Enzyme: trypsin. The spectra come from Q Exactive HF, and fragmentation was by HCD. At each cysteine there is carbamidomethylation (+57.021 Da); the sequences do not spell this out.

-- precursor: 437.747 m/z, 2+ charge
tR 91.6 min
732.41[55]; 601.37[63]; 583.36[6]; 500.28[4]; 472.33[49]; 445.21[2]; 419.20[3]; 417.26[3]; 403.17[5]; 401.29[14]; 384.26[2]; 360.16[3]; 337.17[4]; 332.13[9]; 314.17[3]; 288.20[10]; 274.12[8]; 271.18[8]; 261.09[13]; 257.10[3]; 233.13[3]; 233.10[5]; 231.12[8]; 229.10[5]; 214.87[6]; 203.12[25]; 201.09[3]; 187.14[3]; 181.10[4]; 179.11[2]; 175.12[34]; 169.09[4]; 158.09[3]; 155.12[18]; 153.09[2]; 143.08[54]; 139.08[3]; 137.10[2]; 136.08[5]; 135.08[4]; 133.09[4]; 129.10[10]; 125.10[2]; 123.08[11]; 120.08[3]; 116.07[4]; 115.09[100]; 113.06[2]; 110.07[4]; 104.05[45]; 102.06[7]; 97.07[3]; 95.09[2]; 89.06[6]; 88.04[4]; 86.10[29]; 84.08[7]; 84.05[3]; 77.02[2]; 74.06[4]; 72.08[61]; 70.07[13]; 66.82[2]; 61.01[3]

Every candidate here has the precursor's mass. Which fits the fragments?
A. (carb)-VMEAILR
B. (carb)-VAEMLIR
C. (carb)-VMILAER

A - (carb)-VMEAILR. Matching b and y ions: 9 for A, 5 for B and 6 for C.

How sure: 90%
Peak identities:
mz,ion
72.08,imm V
84.05,imm E-H2O
86.10,imm L/I
102.06,imm E
104.05,imm M
115.09,a1+
143.08,b1+
158.09,y1-NH3+
175.12,y1+
201.09,int(EA)
233.10,int(ME-CO)
261.09,int(ME)
271.18,y2-NH3+
274.12,b2+
288.20,y2+
314.17,int(EAI)
332.13,int(MEA)
384.26,y3-NH3+
401.29,y3+
403.17,b3+
445.21,int(MEAI)
472.33,y4+
583.36,y5-H2O+
601.37,y5+
732.41,y6+